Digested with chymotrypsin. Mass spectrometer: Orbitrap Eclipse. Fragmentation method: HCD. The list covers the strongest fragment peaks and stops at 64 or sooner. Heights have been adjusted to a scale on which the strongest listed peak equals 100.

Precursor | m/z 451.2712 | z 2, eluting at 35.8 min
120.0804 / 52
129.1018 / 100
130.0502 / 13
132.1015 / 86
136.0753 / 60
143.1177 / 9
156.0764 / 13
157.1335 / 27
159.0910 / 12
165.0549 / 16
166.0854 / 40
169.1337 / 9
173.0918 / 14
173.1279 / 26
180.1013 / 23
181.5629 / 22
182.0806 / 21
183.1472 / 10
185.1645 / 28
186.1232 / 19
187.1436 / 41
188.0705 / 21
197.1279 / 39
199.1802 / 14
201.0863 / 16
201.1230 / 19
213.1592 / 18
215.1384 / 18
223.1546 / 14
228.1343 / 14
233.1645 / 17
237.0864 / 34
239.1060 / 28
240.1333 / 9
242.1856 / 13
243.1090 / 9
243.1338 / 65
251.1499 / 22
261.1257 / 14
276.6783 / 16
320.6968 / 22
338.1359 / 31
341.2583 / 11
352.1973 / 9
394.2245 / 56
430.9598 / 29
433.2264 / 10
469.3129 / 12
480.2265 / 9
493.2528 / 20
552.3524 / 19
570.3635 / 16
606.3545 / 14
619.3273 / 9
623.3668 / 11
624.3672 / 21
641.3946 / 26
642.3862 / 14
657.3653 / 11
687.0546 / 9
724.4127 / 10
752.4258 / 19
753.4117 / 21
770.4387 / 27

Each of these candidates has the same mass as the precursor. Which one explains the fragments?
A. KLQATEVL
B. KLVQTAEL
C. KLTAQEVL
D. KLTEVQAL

B, namely KLVQTAEL. Tally of matched b and y ions: 3 for A, 8 for B, 3 for C and 3 for D.

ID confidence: 0.99
Peak identities: 132.10 [y1]; 242.19 [b2]; 243.13 [y2-H2O]; 276.68 [b5-H2O(2+)]; 341.26 [b3]; 433.23 [y4]; 469.31 [b4]; 552.35 [b5-H2O]; 570.36 [b5]; 624.37 [b6-NH3]; 641.39 [b6]; 752.43 [b7-H2O]; 753.41 [b7-NH3]; 770.44 [b7]